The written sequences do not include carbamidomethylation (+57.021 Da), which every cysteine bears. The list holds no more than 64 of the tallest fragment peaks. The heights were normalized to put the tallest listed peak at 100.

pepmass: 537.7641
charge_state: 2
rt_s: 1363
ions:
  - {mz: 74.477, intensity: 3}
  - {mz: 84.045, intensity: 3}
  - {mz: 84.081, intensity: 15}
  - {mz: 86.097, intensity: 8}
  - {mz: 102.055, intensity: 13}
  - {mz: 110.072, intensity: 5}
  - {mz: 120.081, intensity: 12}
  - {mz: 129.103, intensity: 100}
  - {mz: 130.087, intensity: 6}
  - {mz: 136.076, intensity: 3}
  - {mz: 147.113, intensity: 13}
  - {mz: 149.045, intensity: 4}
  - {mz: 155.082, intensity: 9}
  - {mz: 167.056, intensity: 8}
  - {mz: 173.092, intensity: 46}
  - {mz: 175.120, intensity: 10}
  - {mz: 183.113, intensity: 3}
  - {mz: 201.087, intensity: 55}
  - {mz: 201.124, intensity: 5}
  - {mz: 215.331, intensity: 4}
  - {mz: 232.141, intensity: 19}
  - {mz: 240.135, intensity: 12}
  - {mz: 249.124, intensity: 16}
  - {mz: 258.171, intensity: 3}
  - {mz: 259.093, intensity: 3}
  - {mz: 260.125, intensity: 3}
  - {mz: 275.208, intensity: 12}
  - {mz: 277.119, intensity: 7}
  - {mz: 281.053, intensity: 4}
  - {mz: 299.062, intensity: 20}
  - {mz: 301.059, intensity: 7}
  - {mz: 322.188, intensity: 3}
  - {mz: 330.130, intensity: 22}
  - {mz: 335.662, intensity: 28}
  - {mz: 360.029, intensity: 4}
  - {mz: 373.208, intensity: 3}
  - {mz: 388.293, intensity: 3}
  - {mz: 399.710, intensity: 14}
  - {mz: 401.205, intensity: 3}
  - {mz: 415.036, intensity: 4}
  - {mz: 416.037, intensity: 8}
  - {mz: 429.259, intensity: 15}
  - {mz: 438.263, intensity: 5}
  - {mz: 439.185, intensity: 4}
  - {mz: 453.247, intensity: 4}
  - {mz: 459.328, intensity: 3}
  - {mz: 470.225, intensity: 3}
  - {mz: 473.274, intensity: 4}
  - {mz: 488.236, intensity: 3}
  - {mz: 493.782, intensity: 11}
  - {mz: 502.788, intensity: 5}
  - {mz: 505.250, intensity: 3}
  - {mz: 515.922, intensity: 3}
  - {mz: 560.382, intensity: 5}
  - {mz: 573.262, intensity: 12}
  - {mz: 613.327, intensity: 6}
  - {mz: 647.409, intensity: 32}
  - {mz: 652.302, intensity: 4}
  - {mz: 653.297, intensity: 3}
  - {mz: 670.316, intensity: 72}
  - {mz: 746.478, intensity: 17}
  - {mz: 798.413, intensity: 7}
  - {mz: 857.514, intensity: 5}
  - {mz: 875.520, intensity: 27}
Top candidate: FEKPPEDGR
Assignment confidence: 99%
PTMs: none; Formula: C47H71N13O16; Theoretical neutral mass: 1073.5142 Da; Intensity explained: 30%; Bonds covered: 5 of 8; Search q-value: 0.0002; Protein's organism: Ectocarpus siliculosus; Observed mass: 1073.514 Da
Fragment assignments: 175.120 -> y1 | 232.141 -> y2 | 573.262 -> y5 | 670.316 -> y6 | 335.662 -> y6^2 | 798.413 -> y7 | 399.710 -> y7^2 | 277.119 -> b2 | 652.302 -> y6-H2O | 249.124 -> a2 | 439.185 -> internal-PPED | 84.045 -> Imm-E-H2O | 84.081 -> Imm-K-NH3 | 102.055 -> Imm-E | 120.081 -> Imm-F
Apparently also in the isolation window: AEEVSTAIKK, charge 2, m/z 538.30; its peaks: 147.113 -> y1 | 201.087 -> b2 | 275.208 -> y2 | 330.130 -> b3 | 388.293 -> y3 | 459.328 -> y4 | 560.382 -> y5 | 647.409 -> y6 | 746.478 -> y7 | 875.520 -> y8

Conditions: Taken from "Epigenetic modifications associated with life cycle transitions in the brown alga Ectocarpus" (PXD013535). The sample analysed here came from Ectocarpus siliculosus. Sample details: strain: Ec32; material: histones from isolated nuclei; extract: acid-extracted histones, SDS-PAGE gel band, protease digest. Proteins were digested with trypsin. The spectra come from Q Exactive HF-X, and fragmentation was by HCD.